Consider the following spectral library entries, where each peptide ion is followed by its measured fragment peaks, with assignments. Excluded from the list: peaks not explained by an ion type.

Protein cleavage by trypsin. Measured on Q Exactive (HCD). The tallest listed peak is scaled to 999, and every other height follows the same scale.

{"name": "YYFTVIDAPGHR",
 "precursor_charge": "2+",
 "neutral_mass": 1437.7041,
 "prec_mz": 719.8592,
 "mz": [537.288, 299.139, 965.521, 327.135, 765.404, 864.464, 652.319, 466.255, 175.119],
 "intensity": [999, 866, 805, 770, 694, 298, 259, 165, 141],
 "ann": ["y5", "a2", "y9", "b2", "y7", "y8", "y6", "y4", "y1"]}
Certainty: 99%